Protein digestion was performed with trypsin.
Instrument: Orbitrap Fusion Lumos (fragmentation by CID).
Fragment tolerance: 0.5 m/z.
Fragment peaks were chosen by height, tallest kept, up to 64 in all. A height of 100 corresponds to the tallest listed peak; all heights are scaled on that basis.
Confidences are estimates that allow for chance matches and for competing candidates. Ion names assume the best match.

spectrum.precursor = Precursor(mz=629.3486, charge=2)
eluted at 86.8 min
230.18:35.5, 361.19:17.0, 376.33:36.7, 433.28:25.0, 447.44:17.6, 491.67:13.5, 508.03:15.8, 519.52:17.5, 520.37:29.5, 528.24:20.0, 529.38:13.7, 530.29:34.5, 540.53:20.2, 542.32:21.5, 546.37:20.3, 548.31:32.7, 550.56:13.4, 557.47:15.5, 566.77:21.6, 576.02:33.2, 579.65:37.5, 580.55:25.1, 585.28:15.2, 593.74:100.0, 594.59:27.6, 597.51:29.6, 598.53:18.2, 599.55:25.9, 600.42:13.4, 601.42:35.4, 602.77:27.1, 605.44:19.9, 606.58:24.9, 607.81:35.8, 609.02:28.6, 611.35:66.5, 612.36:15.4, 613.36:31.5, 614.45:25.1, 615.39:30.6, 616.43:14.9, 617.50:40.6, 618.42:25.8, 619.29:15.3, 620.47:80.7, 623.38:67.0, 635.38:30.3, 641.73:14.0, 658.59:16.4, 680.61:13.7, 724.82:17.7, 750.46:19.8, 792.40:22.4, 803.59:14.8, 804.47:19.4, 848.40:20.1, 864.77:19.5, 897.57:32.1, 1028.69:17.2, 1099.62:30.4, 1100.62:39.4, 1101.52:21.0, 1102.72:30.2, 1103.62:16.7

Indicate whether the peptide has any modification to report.
The answer is yes: a TMT 6/10/11-plex tag on the N-terminus and a TMT 6/10/11-plex tag on K7.

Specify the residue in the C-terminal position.
Lysine, symbol K.

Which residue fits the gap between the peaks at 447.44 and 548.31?
The gap equals 100.87 and corresponds to threonine (T), which has a residue mass of 101.05.

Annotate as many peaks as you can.
b1 (361.19), y1 (376.33), y2 (447.44), y3 (548.31), precursor-H2O++ (620.47), b3 (623.38), y4 (635.38), y5 (750.46), y6 (897.57)

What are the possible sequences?
(tmt)-MFDSTAK(tmt) (99%)

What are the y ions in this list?
y1, y2, y3, y4, y5 and y6.

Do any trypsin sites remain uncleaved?
There are none.